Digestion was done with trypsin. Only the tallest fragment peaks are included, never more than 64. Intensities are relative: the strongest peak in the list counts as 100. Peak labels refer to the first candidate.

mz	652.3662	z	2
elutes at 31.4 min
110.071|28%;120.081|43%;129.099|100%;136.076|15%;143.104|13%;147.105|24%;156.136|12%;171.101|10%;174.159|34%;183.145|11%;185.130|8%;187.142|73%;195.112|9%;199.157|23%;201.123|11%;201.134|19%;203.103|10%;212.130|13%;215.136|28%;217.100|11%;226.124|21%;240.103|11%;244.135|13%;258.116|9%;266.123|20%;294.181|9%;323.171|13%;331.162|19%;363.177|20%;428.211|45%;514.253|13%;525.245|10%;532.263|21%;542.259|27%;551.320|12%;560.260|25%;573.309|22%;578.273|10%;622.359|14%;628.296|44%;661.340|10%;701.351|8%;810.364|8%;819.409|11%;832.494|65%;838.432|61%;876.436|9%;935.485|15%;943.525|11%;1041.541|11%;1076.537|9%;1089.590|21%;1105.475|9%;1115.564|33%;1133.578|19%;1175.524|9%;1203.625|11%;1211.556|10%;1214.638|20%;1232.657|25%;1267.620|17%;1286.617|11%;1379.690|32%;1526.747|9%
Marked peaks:
y4	551.320
y5 +A	622.359
y7 +PL	832.494
y9 +EQ	1089.590
b2 +TI	215.136
y8-17	943.525
a2	187.142
immonium Y	136.076
Candidate peptides:
* TIEQPLAYQLK [medium]
Precursor neutral mass: 1302.718 Da